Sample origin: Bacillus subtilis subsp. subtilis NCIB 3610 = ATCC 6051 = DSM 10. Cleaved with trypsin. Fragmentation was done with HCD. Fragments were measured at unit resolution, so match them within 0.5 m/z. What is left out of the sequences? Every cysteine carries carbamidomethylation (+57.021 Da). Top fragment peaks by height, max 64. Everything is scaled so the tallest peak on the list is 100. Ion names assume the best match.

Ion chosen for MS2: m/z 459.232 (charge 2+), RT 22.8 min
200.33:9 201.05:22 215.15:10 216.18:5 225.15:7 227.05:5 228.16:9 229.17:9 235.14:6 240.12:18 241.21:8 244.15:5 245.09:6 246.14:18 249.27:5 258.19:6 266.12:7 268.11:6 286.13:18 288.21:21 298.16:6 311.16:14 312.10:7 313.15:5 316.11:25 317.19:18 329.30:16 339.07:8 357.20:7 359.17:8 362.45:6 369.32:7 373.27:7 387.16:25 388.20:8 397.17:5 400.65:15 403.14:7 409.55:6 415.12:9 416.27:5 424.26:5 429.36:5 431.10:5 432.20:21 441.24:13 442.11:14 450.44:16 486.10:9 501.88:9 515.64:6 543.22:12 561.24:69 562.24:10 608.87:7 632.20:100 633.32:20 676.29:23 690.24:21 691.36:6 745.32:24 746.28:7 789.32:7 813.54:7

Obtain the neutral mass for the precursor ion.
(m/z − 1.00728) × 2 = 916.449 Da.

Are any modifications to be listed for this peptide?
None to report.

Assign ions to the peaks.
246.14 y2
317.19 y3
432.20 y4
561.24 y5
632.20 y6
745.32 y7
286.13 b3
357.20 b4
486.10 b5
228.16 y2-H2O
543.22 y5-H2O
268.11 b3-H2O
339.07 b4-H2O
258.19 a3
450.44 prec-H2O++
562.24 y5 13C
633.32 y6 13C
746.28 y7 13C

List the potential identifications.
GDLAEDAVK, near certain, 99%

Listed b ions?
b3, b4 and b5.

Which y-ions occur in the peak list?
y2, y3, y4, y5, y6 and y7.

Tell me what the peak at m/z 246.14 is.
The annotation at m/z 246.14 is y2, which stands for the last 2 residues (VK), charge 1+.